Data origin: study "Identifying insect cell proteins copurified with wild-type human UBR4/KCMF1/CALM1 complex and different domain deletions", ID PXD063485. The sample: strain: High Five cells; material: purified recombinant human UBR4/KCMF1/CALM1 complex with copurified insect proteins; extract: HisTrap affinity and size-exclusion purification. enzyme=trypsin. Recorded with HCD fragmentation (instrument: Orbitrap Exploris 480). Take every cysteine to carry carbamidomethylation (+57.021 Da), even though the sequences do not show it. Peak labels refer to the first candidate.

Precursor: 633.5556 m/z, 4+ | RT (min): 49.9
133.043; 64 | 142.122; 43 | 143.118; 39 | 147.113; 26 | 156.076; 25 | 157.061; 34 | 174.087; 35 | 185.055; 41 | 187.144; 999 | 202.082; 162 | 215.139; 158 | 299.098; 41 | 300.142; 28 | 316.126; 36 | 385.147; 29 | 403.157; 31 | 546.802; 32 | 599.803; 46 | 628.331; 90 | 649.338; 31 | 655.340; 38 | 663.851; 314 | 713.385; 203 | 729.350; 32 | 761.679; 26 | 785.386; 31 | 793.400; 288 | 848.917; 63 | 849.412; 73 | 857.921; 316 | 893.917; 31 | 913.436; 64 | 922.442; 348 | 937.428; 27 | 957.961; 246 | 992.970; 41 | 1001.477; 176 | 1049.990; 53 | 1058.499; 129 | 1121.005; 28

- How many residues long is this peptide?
  Peptide length = 22 residues.

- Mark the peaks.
  147.113  y1
546.802  y9++
628.331  y10++
663.851  y11++
713.385  y12++
793.400  y13++
857.921  y14++
922.442  y15++
957.961  y16++
1001.477  y17++
1058.499  y18++
215.139  b2
655.340  y11-NH3++
848.917  y14-H2O++
849.412  y14-NH3++
913.436  y15-H2O++
992.970  y17-NH3++
1049.990  y18-NH3++
187.144  a2
174.087  int SN-CO
202.082  int SN
316.126  int SNN
403.157  int SNNS
133.043  C(cam) immonium

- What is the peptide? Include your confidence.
  TISNNSAEECVAYCTRSRTALK
Conf.: 0.99

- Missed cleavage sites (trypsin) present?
  The number of missed sites is 2: after R16 and R18.